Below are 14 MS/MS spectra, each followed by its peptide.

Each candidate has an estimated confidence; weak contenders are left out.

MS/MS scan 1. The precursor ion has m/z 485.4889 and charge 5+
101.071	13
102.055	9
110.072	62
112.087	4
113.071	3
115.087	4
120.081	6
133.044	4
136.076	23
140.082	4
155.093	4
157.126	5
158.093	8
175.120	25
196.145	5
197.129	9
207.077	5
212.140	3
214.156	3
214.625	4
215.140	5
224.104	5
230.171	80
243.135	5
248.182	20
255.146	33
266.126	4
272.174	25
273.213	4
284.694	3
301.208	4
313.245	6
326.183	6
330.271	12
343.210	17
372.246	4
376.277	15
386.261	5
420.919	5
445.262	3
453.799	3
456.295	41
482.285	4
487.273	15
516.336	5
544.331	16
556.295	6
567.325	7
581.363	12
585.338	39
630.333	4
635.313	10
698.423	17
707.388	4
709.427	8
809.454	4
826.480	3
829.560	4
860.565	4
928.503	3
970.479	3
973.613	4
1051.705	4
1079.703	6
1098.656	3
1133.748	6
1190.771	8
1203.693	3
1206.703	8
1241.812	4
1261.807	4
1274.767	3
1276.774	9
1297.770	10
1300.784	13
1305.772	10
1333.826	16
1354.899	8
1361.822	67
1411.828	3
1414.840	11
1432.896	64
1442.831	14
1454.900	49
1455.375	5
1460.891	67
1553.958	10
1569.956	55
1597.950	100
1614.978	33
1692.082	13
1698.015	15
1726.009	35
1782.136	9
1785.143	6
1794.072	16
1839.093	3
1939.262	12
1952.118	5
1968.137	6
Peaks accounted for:
175.120  y1+
272.174  y2+
343.210  y3+
456.295  y4+
585.338  y5+
698.423  y6+
826.480  y7+
301.208  b1+
372.246  b2+
487.273  b3+
1361.822  b6+
1460.891  b7+
1597.950  b8+
1726.009  b9+
1839.093  b10+
1968.137  b11+
158.093  y1-NH3+
255.146  y2-NH3+
326.183  y3-NH3+
567.325  y5-H2O+
809.454  y7-NH3+
273.213  a1+
1333.826  a6+
1432.896  a7+
1569.956  a8+
1698.015  a9+
215.140  int. IE-CO
243.135  int. IE
266.126  int. HQ
101.071  imm. Q
102.055  imm. E
110.072  imm. H
112.087  imm. R-NH3
133.044  imm. C(cam)
230.171  cleaved tag
Possible peptides:
1. [TMT6plex]-AADC[Carbamidomethyl]K[TMT6plex]K[TMT6plex]VHQIELAPR: 0.99

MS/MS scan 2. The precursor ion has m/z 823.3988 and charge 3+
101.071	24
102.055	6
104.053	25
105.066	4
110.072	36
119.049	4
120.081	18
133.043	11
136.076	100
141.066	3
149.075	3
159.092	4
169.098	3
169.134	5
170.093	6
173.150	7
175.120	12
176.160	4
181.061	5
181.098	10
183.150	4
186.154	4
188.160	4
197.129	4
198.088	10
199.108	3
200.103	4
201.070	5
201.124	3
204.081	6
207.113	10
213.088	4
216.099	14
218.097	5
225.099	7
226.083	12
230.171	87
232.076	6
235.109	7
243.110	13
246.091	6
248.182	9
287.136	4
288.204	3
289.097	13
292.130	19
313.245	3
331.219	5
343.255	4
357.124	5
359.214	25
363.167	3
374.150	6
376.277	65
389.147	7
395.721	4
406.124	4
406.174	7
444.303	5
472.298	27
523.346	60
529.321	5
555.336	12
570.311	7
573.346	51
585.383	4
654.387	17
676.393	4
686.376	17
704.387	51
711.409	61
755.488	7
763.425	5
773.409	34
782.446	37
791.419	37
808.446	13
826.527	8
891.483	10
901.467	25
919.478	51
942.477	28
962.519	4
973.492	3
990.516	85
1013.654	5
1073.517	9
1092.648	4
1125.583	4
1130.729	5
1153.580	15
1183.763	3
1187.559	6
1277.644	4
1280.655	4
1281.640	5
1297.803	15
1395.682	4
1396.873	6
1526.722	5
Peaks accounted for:
376.277  y1+
523.346  y2+
654.387  y3+
711.409  y4+
782.446  y5+
942.477  y6+
1073.517  y7+
1187.559  y8+
359.214  b1+
472.298  b2+
573.346  b3+
704.387  b4+
791.419  b5+
919.478  b6+
990.516  b7+
1153.580  b8+
1281.640  b9+
1395.682  b10+
1526.722  b11+
555.336  b3-H2O+
686.376  b4-H2O+
773.409  b5-H2O+
901.467  b6-H2O+
973.492  b7-NH3+
331.219  a1+
444.303  a2+
676.393  a4+
763.425  a5+
891.483  a6+
962.519  a7+
1125.583  a8+
198.088  int. SQ-H2O
200.103  int. QA
204.081  int. C[Carbamidomethyl]A-CO
207.113  int. AY-CO
216.099  int. SQ
218.097  int. NM-CO
232.076  int. C[Carbamidomethyl]A
235.109  int. AY
243.110  int. QN
246.091  int. NM
287.136  int. SQA
289.097  int. C[Carbamidomethyl]AG
292.130  int. YQ
363.167  int. QAY
374.150  int. QNM
406.124  int. NMC[Carbamidomethyl]
406.174  int. YQN
101.071  imm. Q
102.055  imm. E
104.053  imm. M
120.081  imm. F
133.043  imm. C(cam)
136.076  imm. Y
230.171  cleaved tag
Possible peptides:
1. [TMT6plex]-EITMSQAYQNMC[Carbamidomethyl]AGMFK[TMT6plex]: 0.99

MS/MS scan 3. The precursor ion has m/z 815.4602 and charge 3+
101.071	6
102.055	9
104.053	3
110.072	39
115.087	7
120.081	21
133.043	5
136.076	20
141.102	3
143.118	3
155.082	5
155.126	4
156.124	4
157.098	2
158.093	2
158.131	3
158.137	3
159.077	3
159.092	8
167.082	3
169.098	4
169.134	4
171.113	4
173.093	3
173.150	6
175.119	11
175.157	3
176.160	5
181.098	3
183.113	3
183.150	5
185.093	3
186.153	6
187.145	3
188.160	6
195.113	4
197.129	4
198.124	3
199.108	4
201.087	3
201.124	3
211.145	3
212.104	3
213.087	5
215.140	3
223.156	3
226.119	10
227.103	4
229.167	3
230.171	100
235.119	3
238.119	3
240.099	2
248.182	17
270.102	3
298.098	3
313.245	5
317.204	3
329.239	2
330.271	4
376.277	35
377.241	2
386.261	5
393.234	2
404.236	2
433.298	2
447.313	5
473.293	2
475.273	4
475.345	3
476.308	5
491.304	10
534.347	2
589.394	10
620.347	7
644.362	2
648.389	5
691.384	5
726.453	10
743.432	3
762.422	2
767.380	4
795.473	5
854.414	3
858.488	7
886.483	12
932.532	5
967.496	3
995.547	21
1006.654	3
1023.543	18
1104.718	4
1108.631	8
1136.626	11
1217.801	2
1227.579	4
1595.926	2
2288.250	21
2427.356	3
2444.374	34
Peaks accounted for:
376.277  y1+
447.313  y2+
534.347  y3+
648.389  y4+
1104.718  y6+
1217.801  y7+
317.204  b1+
404.236  b2+
475.273  b3+
767.380  b5+
854.414  b6+
967.496  b7+
1227.579  b9+
2444.374  parent+
102.055  imm. E
104.053  imm. M
136.076  imm. Y
230.171  cleaved tag
Possible peptides:
1. [TMT6plex]-SSAYESLMEIVK[TMT6plex]NSAK[TMT6plex]: 0.90

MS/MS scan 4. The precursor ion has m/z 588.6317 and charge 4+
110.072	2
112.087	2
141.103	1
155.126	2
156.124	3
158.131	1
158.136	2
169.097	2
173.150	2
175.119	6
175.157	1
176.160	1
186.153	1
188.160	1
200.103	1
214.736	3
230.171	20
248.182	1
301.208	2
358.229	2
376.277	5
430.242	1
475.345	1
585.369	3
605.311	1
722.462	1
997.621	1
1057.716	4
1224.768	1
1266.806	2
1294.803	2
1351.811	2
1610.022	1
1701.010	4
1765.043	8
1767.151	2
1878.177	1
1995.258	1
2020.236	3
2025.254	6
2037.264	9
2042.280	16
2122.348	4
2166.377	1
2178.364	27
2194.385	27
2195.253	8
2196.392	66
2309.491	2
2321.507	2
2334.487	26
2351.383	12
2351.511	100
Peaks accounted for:
376.277  y1+
475.345  y2+
1057.716  y5+
1767.151  y10+
301.208  b1+
585.369  b3+
1294.803  b8+
1266.806  a8+
2351.511  parent+
112.087  imm. R-NH3
230.171  cleaved tag
Possible peptides:
1. [TMT6plex]-AQRPSPK[TMT6plex]APQK[TMT6plex]VK[TMT6plex]: 0.90

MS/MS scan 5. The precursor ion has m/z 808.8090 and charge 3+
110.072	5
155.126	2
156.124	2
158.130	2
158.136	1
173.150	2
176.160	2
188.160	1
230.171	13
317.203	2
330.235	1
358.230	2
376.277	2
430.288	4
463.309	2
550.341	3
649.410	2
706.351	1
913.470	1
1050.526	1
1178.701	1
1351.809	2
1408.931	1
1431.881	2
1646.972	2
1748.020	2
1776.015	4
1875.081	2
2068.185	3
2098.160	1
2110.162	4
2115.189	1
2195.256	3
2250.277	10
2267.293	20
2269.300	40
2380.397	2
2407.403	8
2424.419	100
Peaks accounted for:
376.277  y1+
463.309  y2+
550.341  y3+
649.410  y4+
358.230  b1+
1431.881  b6+
1646.972  b8+
1776.015  b9+
1875.081  b10+
330.235  a1+
1748.020  a9+
2424.419  parent+
230.171  cleaved tag
Possible peptides:
1. [TMT6plex]-QTEK[TMT6plex]EK[TMT6plex]SQEVSSK[TMT6plex]: 0.90

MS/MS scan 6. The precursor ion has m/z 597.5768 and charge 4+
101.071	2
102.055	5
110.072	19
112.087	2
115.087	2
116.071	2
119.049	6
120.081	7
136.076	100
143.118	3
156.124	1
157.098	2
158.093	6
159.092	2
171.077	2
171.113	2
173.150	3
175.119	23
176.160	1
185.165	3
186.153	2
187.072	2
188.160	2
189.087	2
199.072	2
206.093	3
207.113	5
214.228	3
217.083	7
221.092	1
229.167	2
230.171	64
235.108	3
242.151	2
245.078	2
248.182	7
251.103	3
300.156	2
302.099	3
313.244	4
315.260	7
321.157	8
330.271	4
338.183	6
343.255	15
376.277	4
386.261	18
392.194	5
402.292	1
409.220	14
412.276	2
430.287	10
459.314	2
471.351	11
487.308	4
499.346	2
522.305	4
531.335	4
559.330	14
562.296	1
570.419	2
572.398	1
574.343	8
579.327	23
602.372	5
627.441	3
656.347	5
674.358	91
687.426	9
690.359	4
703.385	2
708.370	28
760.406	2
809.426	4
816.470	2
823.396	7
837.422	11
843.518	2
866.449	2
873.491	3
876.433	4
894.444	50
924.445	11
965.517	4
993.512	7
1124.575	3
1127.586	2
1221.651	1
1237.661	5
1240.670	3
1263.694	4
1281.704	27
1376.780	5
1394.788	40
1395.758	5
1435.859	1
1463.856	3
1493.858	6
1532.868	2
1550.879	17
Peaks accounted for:
175.119  y1+
338.183  y2+
409.220  y3+
522.305  y4+
579.327  y5+
708.370  y6+
823.396  y7+
924.445  y8+
1281.704  y9+
1394.788  y10+
1493.858  y11+
1550.879  y12+
343.255  b1+
430.287  b2+
559.330  b3+
674.358  b4+
837.422  b5+
894.444  b6+
993.512  b7+
1463.856  b9+
158.093  y1-NH3+
321.157  y2-NH3+
392.194  y3-NH3+
562.296  y5-NH3+
690.359  y6-H2O+
1263.694  y9-H2O+
1376.780  y10-H2O+
1532.868  y12-H2O+
412.276  b2-H2O+
656.347  b4-H2O+
876.433  b6-H2O+
315.260  a1+
402.292  a2+
531.335  a3+
809.426  a5+
866.449  a6+
965.517  a7+
1435.859  a9+
143.118  int. GI-CO
157.098  int. GV
171.113  int. GI
187.072  int. EG
189.087  int. SE-CO
199.072  int. SE-H2O
207.113  int. AY-CO
217.083  int. SE
221.092  int. YG
235.108  int. AY
242.151  int. GIA
245.078  int. ED
300.156  int. EGI
302.099  int. DEG
459.314  int. K[TMT6plex]T
471.351  int. LK[TMT6plex]
570.419  int. VLK[TMT6plex]
572.398  int. LK[TMT6plex]T
574.343  int. K[TMT6plex]TD
627.441  int. GVLK[TMT6plex]
687.426  int. LK[TMT6plex]TD
703.385  int. K[TMT6plex]TDE
102.055  imm. E
112.087  imm. R-NH3
136.076  imm. Y
230.171  cleaved tag
Possible peptides:
1. [TMT6plex]-LSEDYGVLK[TMT6plex]TDEGIAYR: 0.99

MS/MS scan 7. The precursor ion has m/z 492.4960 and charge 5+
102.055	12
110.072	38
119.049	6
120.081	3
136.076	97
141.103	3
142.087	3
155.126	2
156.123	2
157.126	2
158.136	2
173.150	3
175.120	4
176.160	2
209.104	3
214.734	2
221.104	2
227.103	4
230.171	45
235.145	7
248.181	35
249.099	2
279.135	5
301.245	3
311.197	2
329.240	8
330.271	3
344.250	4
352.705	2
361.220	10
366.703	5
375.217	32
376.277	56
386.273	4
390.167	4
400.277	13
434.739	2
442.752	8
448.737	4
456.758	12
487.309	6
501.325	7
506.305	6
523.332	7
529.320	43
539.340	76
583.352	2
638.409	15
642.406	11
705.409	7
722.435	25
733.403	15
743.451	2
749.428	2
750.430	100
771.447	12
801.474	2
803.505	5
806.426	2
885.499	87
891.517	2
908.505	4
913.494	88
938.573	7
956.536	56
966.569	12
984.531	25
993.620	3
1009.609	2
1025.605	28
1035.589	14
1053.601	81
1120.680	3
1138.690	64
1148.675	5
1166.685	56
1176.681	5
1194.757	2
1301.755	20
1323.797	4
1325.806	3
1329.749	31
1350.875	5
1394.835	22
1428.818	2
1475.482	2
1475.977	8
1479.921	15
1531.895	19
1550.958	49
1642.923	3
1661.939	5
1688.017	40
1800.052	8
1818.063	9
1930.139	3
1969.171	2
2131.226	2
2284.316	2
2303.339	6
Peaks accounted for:
376.277  y1+
993.620  y4+
1350.875  y5+
1479.921  y6+
1550.958  y7+
1688.017  y8+
1930.139  y10+
329.240  b1+
400.277  b2+
529.320  b3+
642.406  b4+
771.447  b5+
908.505  b6+
301.245  a1+
501.325  a3+
743.451  a5+
102.055  imm. E
110.072  imm. H
230.171  cleaved tag
Possible peptides:
1. [TMT6plex]-VAEIEHAEK[TMT6plex]EK[TMT6plex]MK[TMT6plex]: 0.99

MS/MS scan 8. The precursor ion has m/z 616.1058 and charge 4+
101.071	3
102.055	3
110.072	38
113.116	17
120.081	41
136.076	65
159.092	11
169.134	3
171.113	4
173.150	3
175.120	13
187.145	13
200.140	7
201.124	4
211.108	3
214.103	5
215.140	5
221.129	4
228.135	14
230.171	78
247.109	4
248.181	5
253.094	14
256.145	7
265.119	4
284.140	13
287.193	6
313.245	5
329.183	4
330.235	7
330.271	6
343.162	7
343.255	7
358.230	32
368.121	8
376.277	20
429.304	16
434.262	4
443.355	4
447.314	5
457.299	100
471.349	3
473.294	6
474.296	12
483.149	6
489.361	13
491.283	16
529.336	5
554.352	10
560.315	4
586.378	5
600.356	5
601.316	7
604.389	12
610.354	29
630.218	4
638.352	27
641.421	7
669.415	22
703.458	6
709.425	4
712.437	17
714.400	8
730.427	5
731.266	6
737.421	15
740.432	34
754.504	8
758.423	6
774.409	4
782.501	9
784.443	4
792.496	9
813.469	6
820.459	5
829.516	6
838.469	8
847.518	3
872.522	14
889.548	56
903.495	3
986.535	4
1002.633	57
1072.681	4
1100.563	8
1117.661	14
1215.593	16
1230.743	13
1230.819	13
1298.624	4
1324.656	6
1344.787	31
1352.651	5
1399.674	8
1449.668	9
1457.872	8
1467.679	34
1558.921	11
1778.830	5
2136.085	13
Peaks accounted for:
175.120  y1+
792.496  y4+
889.548  y5+
1002.633  y6+
1117.661  y7+
1230.743  y8+
1344.787  y9+
1457.872  y10+
1558.921  y11+
287.193  b1+
358.230  b2+
457.299  b3+
554.352  b4+
740.432  b5+
903.495  b6+
872.522  y5-NH3+
986.535  b7-H2O+
330.235  a2+
429.304  a3+
712.437  a5+
329.183  int. TIN
343.162  int. NLD
136.076  imm. Y
159.092  imm. W
230.171  cleaved tag
Possible peptides:
1. [TMT6plex]-GAVPWYTINLDLPPYK[TMT6plex]R: 0.99

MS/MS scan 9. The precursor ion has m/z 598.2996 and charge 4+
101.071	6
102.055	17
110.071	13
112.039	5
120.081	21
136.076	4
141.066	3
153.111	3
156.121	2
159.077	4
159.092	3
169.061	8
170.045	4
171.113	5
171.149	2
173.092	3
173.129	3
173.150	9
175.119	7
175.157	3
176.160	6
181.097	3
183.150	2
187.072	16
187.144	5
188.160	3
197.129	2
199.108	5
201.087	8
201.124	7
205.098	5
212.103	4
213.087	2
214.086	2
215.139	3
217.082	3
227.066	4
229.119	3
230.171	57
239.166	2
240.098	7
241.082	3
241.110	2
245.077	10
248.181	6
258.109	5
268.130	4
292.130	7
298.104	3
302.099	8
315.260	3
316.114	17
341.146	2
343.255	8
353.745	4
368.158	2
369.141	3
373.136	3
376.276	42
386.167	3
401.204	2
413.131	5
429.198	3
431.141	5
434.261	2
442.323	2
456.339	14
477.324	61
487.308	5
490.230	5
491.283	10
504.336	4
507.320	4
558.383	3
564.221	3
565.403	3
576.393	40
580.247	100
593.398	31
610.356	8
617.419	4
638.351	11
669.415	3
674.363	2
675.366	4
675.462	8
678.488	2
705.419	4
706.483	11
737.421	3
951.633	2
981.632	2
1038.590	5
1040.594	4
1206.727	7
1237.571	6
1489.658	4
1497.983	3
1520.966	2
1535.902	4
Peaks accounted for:
376.276  y1+
477.324  y2+
239.166  y2++
576.393  y3+
675.462  y4+
187.072  b2+
316.114  b3+
431.141  b4+
558.383  y3-H2O+
169.061  b2-H2O+
298.104  b3-H2O+
413.131  b4-H2O+
102.055  a1+
159.077  a2+
302.099  int. GED
368.158  int. EQQ-H2O
373.136  int. DEQ
386.167  int. EQQ
429.198  int. IAED
101.071  imm. Q
230.171  cleaved tag
Possible peptides:
1. [Acetyl]-SGEDEQQEQTIAEDLVVTK[TMT6plex]: 0.90

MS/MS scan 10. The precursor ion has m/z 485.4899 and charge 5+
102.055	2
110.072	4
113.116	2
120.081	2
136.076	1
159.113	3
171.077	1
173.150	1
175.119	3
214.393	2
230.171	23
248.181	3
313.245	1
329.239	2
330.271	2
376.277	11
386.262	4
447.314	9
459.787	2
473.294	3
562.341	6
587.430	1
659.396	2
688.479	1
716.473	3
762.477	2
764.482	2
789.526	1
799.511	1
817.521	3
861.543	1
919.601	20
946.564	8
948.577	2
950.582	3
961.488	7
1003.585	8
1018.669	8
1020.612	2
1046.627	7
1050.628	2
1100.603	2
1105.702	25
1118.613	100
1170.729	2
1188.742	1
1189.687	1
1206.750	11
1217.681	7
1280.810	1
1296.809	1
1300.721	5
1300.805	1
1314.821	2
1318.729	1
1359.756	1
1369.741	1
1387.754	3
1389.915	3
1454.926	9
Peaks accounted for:
376.277  y1+
447.314  y2+
562.341  y3+
919.601  y4+
1018.669  y5+
1105.702  y6+
1206.750  y7+
587.430  b1+
716.473  b2+
817.521  b3+
946.564  b4+
1003.585  b5+
1118.613  b6+
1217.681  b7+
1318.729  b8+
1188.742  y7-H2O+
799.511  b3-H2O+
1100.603  b6-H2O+
1300.721  b8-H2O+
1387.754  b9-H2O+
688.479  a2+
789.526  a3+
1189.687  a7+
473.294  int. K[TMT6plex]D
659.396  int. SVK[TMT6plex]D
102.055  imm. E
230.171  cleaved tag
Possible peptides:
1. [TMT6plex]-K[TMT6plex]ETEGDVTSVK[TMT6plex]DAK[TMT6plex]: 0.99

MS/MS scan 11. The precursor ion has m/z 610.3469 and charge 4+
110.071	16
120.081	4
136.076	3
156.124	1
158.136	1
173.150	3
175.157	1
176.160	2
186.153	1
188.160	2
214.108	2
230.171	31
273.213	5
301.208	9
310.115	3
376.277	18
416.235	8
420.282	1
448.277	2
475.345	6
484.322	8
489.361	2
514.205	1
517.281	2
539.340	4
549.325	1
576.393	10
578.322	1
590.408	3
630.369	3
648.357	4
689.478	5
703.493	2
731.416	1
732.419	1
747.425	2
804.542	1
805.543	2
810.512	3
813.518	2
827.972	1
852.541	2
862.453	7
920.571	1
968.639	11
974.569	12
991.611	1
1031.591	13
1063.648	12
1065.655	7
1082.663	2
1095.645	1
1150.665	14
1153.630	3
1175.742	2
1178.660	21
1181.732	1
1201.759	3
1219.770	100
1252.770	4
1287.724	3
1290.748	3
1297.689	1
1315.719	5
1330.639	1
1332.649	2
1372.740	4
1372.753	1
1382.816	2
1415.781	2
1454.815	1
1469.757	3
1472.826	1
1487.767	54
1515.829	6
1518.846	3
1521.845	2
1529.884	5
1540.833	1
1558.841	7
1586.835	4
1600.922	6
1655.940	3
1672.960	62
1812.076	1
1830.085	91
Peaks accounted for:
376.277  y1+
475.345  y2+
576.393  y3+
689.478  y4+
852.541  y5+
974.569  b6+
1031.591  b7+
1178.660  b8+
1315.719  b9+
1372.740  b10+
1487.767  b11+
1586.835  b12+
1469.757  b11-H2O+
703.493  a3+
1150.665  a8+
1287.724  a9+
1558.841  a12+
310.115  int. HGD
110.071  imm. H
120.081  imm. F
136.076  imm. Y
230.171  cleaved tag
Possible peptides:
1. [TMT6plex]-K[TMT6plex]GSAGDGFHGDVYLTVK[TMT6plex]: 0.99

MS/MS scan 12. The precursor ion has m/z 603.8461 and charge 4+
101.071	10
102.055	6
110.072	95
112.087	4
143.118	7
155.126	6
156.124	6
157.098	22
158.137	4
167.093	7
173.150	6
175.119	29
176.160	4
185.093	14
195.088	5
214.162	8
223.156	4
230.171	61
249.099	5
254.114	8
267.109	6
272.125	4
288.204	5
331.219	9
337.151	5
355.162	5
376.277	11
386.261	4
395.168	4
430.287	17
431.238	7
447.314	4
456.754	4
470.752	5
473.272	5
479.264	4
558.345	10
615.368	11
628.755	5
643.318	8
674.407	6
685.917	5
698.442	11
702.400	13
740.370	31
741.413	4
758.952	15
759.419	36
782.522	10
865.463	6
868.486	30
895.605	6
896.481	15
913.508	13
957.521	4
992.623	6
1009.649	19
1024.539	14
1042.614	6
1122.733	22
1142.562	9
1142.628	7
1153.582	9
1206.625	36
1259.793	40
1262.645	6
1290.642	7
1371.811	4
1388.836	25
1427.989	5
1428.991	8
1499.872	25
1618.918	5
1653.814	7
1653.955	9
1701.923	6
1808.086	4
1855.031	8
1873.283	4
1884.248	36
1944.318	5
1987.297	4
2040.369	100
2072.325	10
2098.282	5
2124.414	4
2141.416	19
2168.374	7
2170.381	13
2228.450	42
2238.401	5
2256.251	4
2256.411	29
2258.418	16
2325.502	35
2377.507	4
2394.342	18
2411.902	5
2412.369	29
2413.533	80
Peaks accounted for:
175.119  y1+
288.204  y2+
782.522  y4+
895.605  y5+
1009.649  y6+
1122.733  y7+
1259.793  y8+
1388.836  y9+
758.952  y10++
1653.955  y11+
1855.031  y14+
331.219  b1+
430.287  b2+
558.345  b3+
615.368  b4+
702.400  b5+
759.419  b6+
896.481  b7+
1024.539  b8+
1153.582  b9+
1290.642  b10+
992.623  y6-NH3+
1371.811  y9-NH3+
685.917  y9-H2O++
1499.872  y10-NH3+
741.413  b6-H2O+
674.407  a5+
868.486  a7+
1262.645  a10+
2412.369  parent+
395.168  int. HQE
101.071  imm. Q
102.055  imm. E
110.072  imm. H
112.087  imm. R-NH3
230.171  cleaved tag
Possible peptides:
1. [TMT6plex]-TVQGSGHQEHINIHK[TMT6plex]LR: 0.99

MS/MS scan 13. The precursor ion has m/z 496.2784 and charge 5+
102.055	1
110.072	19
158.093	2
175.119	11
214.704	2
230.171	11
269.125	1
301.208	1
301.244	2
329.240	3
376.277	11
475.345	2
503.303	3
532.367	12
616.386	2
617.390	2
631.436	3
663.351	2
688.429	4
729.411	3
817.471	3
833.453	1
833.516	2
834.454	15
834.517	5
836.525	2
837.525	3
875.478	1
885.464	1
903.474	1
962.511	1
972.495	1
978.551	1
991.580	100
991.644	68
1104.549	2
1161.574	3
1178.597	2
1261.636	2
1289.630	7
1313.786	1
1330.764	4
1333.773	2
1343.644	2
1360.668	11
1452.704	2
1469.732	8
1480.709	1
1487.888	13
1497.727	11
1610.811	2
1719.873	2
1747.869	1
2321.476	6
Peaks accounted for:
376.277  y1+
475.345  y2+
532.367  y3+
631.436  y4+
729.411  b4+
903.474  b6+
1104.549  b8+
1161.574  b9+
1289.630  b10+
1360.668  b11+
1497.727  b12+
1610.811  b13+
1747.869  b14+
885.464  b6-H2O+
972.495  b7-H2O+
1343.644  b11-NH3+
1480.709  b12-NH3+
875.478  a6+
1261.636  a10+
1469.732  a12+
1719.873  a14+
102.055  imm. E
110.072  imm. H
230.171  cleaved tag
Possible peptides:
1. [TMT6plex]-RVEDSSSNGQAHIHVVGVK[TMT6plex]: 0.99

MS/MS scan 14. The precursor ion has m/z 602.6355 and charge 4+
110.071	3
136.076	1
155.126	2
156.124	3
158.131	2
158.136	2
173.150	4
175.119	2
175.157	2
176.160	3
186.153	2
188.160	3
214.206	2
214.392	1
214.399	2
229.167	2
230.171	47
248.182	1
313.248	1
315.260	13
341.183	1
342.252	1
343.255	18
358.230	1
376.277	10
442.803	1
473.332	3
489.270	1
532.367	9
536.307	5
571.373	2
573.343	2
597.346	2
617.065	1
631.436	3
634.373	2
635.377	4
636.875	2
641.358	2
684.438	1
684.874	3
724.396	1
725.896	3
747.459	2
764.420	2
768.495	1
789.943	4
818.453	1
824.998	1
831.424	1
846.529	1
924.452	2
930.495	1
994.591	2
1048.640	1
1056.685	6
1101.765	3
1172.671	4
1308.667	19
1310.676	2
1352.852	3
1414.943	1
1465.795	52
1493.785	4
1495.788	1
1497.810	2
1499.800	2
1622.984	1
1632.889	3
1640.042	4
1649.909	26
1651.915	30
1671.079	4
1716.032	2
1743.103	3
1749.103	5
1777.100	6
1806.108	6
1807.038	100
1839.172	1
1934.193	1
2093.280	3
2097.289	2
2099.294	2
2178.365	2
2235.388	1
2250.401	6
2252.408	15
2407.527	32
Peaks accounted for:
376.277  y1+
532.367  y3+
631.436  y4+
768.495  y5+
994.591  y7+
358.230  b1+
1056.685  b5+
1640.042  b8+
1777.100  b9+
1749.103  a9+
2407.527  parent+
110.071  imm. H
230.171  cleaved tag
Possible peptides:
1. [TMT6plex]-QLLK[TMT6plex]DK[TMT6plex]PEHVGVK[TMT6plex]: 0.90

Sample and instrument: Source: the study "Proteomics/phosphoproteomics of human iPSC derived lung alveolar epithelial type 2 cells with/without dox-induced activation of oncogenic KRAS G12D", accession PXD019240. Organism of origin: Homo sapiens. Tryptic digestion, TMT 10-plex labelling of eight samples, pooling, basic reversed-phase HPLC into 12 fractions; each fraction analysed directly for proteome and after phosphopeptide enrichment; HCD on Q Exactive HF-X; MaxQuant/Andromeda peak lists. Cleavage enzyme: trypsin. The measurements were made on Q Exactive HF-X. Multiply charged fragments may be listed at their singly charged m/z, since the data were charge-deconvoluted.